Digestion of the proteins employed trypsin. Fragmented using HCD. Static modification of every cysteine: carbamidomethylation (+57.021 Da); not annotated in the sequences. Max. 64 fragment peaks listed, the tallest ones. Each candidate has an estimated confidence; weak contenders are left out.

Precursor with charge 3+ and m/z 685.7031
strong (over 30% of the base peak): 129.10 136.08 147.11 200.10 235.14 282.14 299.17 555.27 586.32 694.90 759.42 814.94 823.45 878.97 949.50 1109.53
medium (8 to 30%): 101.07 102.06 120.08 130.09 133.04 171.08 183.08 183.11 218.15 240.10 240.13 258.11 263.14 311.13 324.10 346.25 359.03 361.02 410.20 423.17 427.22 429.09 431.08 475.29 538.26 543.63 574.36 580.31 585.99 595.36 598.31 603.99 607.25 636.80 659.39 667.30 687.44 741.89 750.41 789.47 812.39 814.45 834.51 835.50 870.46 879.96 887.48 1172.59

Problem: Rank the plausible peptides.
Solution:
1. (-17.03)-QVAQQEAQRAQFLVEKAK - confident

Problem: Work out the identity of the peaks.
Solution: y14^2 (823.45), y13^2 (759.42), y12^2 (694.90), internal AQ (200.10), y1-H2O (129.10), y14-NH3^2 (814.94), b3 (282.14), internal VAQ (299.17), y15-NH3^2 (878.97), y1 (147.11), Imm-Q (101.07), Imm-F (120.08), b4 (410.20), y11^2 (659.39), y5 (574.36), y15^2 (887.48), y10^2 (595.36), y6 (687.44), a2 (183.11), b5 (538.26), y7 (834.51), y2 (218.15), y4 (475.29), b6 (667.30), y3 (346.25), internal QE-H2O (240.10), y14-H2O^2 (814.45), y1-NH3 (130.09), internal QE (258.11), Imm-E (102.06)